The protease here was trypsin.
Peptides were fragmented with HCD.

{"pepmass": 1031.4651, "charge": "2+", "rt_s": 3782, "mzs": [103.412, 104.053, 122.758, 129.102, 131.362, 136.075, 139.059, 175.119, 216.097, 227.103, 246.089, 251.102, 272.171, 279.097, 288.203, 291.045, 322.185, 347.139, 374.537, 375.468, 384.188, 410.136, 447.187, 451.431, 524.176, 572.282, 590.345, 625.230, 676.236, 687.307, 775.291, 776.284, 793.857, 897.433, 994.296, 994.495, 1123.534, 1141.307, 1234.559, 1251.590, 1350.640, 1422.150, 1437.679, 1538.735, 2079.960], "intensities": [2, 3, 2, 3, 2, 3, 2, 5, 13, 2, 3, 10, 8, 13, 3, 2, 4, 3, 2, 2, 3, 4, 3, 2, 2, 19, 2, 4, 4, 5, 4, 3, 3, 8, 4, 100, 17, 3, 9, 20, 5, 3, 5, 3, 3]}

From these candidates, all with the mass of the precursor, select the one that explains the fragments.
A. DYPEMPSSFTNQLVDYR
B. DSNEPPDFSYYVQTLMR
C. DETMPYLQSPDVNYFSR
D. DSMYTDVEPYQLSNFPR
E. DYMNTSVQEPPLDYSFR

E: DYMNTSVQEPPLDYSFR.

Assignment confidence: very high
Annotation:
ion	m/z
y8	994.495
y10	1251.590
y4	572.282
y9	1123.534
b2	279.097
internal-NT	216.097
a2	251.102
y10-NH3	1234.559
y7	897.433
y1	175.119
y11	1350.640
y12	1437.679
y5	687.307
b5	625.230
y2	322.185
b3	410.136
y13	1538.735
imm(Y)	136.075
imm(M)	104.053
internal-MN	246.089
internal-MNT	347.139
internal-EP	227.103
b4	524.176